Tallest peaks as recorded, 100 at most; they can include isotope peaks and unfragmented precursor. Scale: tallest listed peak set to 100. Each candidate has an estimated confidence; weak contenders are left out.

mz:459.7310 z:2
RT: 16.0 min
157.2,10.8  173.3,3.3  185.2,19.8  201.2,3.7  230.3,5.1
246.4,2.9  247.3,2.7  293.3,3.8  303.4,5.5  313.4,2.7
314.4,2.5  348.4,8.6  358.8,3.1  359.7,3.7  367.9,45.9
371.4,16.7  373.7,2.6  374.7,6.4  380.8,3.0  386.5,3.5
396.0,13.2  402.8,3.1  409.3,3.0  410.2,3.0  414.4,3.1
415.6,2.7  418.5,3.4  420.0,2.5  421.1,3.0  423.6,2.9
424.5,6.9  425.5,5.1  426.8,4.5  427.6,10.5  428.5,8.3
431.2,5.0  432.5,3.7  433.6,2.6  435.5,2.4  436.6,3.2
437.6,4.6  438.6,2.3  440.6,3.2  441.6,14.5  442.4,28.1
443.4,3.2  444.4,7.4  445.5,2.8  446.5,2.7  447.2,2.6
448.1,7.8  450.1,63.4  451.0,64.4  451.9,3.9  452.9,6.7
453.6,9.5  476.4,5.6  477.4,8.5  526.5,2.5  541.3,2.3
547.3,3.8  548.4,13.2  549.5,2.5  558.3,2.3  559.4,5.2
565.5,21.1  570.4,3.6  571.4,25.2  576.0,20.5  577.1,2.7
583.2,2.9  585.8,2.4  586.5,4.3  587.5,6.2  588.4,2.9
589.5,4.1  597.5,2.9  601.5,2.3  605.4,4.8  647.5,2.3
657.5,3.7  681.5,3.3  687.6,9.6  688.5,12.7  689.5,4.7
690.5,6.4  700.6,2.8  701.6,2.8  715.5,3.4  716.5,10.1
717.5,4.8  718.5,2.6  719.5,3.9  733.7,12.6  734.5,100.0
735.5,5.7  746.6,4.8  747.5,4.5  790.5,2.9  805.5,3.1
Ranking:
1) ALYEAGER(+10) - firm, 99%
Precursor error: -0.8 ppm; Matched intensity: 45%; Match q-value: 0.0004; From protein: Annexin A1 (ANXA1, P04083); Species: Homo sapiens; Residues whose order the peaks leave open: A1-L2, E7-R8
Fragment matches:
- 157.2: a2
- 185.2: y1 or b2
- 348.4: b3
- 367.9: y6²⁺
- 371.4: y3
- 442.4: y4
- 443.4: y4 iso1
- 451.0: prec-H2O²⁺
- 477.4: b4
- 548.4: b5
- 549.5: b5 iso1
- 571.4: y5
- 587.5: b6-H2O
- 588.4: b6-H2O iso1
- 605.4: b6
- 716.5: b7-H2O or y6-H2O
- 734.5: y6
- 735.5: y6 iso1

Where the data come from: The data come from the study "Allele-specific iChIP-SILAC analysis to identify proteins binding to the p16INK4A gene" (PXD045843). Species of origin: Homo sapiens. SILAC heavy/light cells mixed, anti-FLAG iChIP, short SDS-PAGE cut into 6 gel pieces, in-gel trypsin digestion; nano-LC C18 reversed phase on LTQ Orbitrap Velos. Recorded for this sample: strain: HCT116; material: cells; treatment: anti-FLAG immunoprecipitation (iChIP of p16INK4A locus). The protease here was trypsin. Acquisition: CID on LTQ Orbitrap Velos. Fragment masses are of low resolution, good to about 0.5 m/z.